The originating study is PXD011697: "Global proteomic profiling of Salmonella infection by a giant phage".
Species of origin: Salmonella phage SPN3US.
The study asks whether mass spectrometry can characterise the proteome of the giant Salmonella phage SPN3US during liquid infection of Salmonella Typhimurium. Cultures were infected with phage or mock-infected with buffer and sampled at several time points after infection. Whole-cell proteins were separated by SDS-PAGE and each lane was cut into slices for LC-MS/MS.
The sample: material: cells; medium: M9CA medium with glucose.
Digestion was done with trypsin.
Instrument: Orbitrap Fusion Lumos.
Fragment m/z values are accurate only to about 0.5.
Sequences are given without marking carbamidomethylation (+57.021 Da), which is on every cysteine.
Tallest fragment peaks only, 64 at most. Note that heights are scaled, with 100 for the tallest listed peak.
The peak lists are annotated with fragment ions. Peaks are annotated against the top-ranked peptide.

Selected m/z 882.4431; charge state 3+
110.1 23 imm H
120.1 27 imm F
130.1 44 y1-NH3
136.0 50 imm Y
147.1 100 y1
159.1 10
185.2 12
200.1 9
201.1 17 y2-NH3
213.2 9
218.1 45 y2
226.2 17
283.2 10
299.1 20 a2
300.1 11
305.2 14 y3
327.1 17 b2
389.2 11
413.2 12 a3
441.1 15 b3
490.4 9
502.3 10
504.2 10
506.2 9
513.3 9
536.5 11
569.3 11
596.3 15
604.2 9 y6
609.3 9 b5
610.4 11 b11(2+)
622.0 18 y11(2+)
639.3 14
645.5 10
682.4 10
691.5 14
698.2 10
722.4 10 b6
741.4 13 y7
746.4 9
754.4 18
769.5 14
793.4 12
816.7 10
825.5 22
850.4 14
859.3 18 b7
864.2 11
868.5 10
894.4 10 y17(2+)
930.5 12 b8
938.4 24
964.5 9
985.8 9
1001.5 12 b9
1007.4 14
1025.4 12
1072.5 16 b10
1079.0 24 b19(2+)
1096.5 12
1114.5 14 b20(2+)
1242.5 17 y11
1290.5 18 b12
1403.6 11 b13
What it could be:
  YYNPAIHAAAFALPQYLHDALSAQ - 99%
Elemental formula: C124H177N31O34; Precursor error: +0.0 ppm; Order not fixed by the main ion series: P4-A5, P14-L17